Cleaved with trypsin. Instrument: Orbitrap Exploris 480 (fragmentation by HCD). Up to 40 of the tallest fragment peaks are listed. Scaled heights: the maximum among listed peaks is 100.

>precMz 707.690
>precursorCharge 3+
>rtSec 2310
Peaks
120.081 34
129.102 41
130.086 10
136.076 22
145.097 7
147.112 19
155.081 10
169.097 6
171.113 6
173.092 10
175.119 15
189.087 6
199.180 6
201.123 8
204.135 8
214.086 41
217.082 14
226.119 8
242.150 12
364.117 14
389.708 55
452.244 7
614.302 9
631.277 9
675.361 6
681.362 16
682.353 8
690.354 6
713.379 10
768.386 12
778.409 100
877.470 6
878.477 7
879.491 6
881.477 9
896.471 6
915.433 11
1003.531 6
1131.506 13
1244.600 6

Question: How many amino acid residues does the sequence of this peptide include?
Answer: A total of 20 residues.

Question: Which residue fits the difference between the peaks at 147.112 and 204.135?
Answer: The residue matching the gap of 57.023 is glycine (G), residue mass 57.021.

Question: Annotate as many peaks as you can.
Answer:
| m/z | ion |
|---|---|
| 147.11 | y1 +K |
| 204.14 | y2 +G |
| 452.24 | y4 +FT |
| 681.36 | y7 +GAT |
| 778.41 | y8 +P |
| 389.71 | y8^2 |
| 877.47 | y9 +V |
| 879.49 | y17^2 |
| 217.08 | b2 +SE |
| 364.12 | b3 +M[Oxidation] |
| 631.28 | b6 +PAV |
| 1131.51 | b10 |
| 1244.60 | b11 +L |
| 129.10 | y1-H2O |
| 130.09 | y1-NH3 |
| 189.09 | a2 |
| 145.10 | int(AT-CO) |
| 155.08 | int(PG) |
| 169.10 | int(PA) |
| 171.11 | int(AV) |
| 173.09 | int(AT) |
| 226.12 | int(PGA) |
| 120.08 | F immonium |
| 878.48 | y9 iso1 |

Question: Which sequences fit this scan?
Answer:
* SEM[Oxidation]PAVKNEELVPGATFTGK (0.99)

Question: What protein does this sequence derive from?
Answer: Polyprotein of EF-Ts, chloroplastic (PETs, Q9SZD6), residues 123 to 142; number of other genes with the same peptide: 1.

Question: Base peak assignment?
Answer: Peak at m/z 778.409, assigned y8: the last 8 residues (PGATFTGK), charge 1+.